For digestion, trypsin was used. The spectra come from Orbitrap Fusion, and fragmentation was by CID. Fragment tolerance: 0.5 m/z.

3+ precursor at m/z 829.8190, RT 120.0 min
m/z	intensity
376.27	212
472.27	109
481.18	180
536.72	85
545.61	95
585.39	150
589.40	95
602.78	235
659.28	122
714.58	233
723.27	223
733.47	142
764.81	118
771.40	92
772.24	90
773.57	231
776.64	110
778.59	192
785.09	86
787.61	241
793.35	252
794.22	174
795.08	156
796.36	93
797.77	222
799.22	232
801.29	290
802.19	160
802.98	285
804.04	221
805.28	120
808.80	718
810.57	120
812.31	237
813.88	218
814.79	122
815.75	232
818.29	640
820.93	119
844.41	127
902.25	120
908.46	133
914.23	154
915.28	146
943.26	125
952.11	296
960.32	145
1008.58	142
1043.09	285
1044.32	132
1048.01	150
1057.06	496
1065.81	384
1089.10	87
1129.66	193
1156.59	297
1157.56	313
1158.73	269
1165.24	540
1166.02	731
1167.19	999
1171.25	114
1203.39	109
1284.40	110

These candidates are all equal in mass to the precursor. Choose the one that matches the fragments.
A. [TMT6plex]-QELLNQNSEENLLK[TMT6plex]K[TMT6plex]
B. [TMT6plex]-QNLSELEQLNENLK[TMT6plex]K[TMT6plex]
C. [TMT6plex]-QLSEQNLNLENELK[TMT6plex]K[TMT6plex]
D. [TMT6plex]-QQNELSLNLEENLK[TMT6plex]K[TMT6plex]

B.

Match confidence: 0.99
Fragment ions: 1057.06 b14++ | 1065.81 y14++ | 952.11 y12++ | 801.29 b5 | 787.61 y9++ | 723.27 y8++ | 376.27 y1 | 802.19 b5 isotope | 585.39 b3 | 1008.58 y13++ | 733.47 y2 | 908.46 y11++ | 844.41 y10++ | 659.28 y7++ | 472.27 b2